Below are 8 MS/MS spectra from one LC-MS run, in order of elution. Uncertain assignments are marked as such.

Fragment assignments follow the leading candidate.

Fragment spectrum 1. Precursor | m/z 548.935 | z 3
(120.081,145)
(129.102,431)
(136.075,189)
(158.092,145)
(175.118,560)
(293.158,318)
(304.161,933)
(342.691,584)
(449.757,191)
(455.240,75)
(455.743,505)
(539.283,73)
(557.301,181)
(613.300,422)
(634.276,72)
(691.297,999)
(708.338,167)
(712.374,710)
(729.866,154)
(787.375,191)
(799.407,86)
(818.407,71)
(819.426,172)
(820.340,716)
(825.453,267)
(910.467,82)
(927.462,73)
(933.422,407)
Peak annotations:
* 175.118 = y1
* 304.161 = y2
* 634.276 = y5
* 691.297 = y6
* 820.340 = y7
* 933.422 = y8
* 729.866 = y13(2+)
* 787.375 = y14(2+)
* 613.300 = b6
* 712.374 = b7
* 825.453 = b8
* 158.092 = y1-17
Proposed sequence: AN(deam)GNRVVLEGNTDER
Match probability: 99%
Molecular formula: C65H109N23O27
Species: Pseudomonas putida
Precursor neutral mass: 1643.783 Da

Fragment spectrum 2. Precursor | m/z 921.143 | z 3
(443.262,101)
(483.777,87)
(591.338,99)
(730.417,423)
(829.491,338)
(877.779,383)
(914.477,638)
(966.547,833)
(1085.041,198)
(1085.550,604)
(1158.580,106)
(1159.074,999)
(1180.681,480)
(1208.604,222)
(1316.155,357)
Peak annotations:
* 730.417 = y6
* 829.491 = y7
* 966.547 = y8
* 483.777 = y8(2+)
* 1180.681 = y10
* 1085.550 = y20(2+)
* 1159.074 = y21(2+)
* 1208.604 = y22(2+)
* 1316.155 = y24(2+)
* 443.262 = b4
Proposed sequence: KSQVFSTADDN(deam)QSAVTIHVLQGERK via the M+2 peak
Match probability: 50%
Could also be: KSQVFSTADDNQSAVTIHVLQGERK via the M+3 peak, 25%; KSQVFSTADDNQ(deam)SAVTIHVLQGERK via the M+2 peak, 15%
A deamidated peptide is hard to tell from a heavier isotope of the unmodified one.
Species: Pseudomonas putida
Precursor neutral mass: 2760.407 Da (M+2 peak)

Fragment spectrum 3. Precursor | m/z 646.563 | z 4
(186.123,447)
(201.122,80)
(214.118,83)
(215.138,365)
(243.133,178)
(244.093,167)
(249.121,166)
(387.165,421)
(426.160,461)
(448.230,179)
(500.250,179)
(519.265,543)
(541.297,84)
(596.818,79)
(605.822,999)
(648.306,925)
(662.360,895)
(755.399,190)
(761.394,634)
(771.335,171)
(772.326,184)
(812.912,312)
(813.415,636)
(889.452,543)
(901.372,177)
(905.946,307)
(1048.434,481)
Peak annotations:
* 541.297 = y9(2+)
* 605.822 = y10(2+)
* 662.360 = y11(2+)
* 755.399 = y12(2+)
* 812.912 = y13(2+)
* 905.946 = y15(2+)
* 596.818 = y10-18(2+)
* 426.160 = b5-18
* 244.093 = internal-GAD
* 813.415 = y13(2+) isotope
Proposed sequence: EAGADINTGEDWIELDMHGKRPK via the M+1 peak
Match probability: 85%
Molecular formula: C110H172N32O38S
Species: Pseudomonas putida
Precursor neutral mass: 2582.223 Da (M+1 peak)

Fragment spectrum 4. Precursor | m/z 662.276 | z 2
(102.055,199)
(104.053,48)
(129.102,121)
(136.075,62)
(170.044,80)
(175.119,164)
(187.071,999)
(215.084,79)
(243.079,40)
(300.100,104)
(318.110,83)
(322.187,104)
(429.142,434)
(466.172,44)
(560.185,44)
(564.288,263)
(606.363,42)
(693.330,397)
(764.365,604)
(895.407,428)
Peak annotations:
* 175.119 = y1
* 322.187 = y2
* 564.288 = y4
* 693.330 = y5
* 764.365 = y6
* 895.407 = y7
* 243.079 = b2
* 300.100 = b3
* 429.142 = b4
* 560.185 = b5
* 215.084 = a2
* 187.071 = internal-GE
* 318.110 = internal-GEM
* 102.055 = imm E
* 104.053 = imm M
Proposed sequence: C(pyrocam)VGEMAENQFR
Match probability: 75%
Precursor neutral mass: 1322.537 Da

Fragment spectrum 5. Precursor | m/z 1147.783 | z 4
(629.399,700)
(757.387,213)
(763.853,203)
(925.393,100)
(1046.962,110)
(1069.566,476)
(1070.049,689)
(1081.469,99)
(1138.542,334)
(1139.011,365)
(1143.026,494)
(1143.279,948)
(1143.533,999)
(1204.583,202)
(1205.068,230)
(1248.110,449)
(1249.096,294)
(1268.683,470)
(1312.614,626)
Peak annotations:
* 629.399 = y6
* 1204.583 = y21(2+)
* 1248.110 = y22(2+)
* 1312.614 = y23(2+)
* 763.853 = b13(2+)
* 925.393 = b15(2+)
* 1081.469 = b18-17(2+)
* 1143.026 = p-17(4+)
* 1143.279 = p-17(4+) isotope
* 1143.533 = p-17(4+) 2nd isotope
Proposed sequence: QAFEEAIHTHAYQYC(cam)IESLGMDEGEIFNMYHEIPSVAKK via the M+2 peak
Match probability: 60%
Precursor neutral mass: 4587.103 Da (M+2 peak)

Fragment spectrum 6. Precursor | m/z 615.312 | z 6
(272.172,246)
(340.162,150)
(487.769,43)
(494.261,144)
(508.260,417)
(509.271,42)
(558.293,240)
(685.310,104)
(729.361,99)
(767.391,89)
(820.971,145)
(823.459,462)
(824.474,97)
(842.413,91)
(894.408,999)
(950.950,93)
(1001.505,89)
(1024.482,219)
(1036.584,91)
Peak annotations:
* 1024.482 = y9
* 685.310 = y12(2+)
* 894.408 = y16(2+)
* 950.950 = y17(2+)
* 823.459 = b7
* 1036.584 = b10
* 340.162 = internal-PGAN
Proposed sequence: VIRVPEEVGGPGANYVFLSSMIHAHADDLFQGMK via the M+2 peak
Match probability: 60%
Precursor neutral mass: 3685.828 Da (M+2 peak)

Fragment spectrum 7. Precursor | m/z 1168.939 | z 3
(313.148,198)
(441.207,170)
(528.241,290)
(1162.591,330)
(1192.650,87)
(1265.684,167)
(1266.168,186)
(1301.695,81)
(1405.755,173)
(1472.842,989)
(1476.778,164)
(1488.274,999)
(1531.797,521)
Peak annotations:
* 1472.842 = y14
* 1265.684 = y24(2+)
* 1488.274 = y28(2+)
* 1531.797 = y29(2+)
* 313.148 = b3
* 441.207 = b4
* 528.241 = b5
* 1162.591 = p-17(3+)
Proposed sequence: PNTQSPYNAFAMLLSSNGHPVTPAELHGLLIGR via the M+2 peak
Match probability: 60%
Precursor neutral mass: 3503.795 Da (M+2 peak)

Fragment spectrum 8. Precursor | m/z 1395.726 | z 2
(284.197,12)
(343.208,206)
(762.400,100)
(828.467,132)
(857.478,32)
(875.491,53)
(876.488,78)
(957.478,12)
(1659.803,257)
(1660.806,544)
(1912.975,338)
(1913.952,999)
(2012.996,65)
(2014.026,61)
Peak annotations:
* 343.208 = y3
* 828.467 = y7
* 1659.803 = y16
* 1912.975 = y19
* 284.197 = b3
* 875.491 = b8
* 857.478 = b8-18
* 876.488 = b8 isotope
* 1660.806 = y16 isotope
Proposed sequence: GILLDTYVPGVPGGTGEAFDWSLVPAR via the M+3 peak
Match probability: 60%
Precursor neutral mass: 2789.437 Da (M+3 peak)

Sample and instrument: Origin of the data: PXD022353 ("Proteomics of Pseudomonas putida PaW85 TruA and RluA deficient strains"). The biological source of the sample is Pseudomonas putida KT2440. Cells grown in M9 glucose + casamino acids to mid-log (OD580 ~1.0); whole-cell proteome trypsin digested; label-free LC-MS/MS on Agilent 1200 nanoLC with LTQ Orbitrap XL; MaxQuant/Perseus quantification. Sample details: strain: PaW85 (KT2440 isogenic); material: whole cells; genotype: wild type; medium: M9 glucose + casamino acids; time: mid-log phase. The sample was digested using trypsin. Recorded on LTQ Orbitrap XL.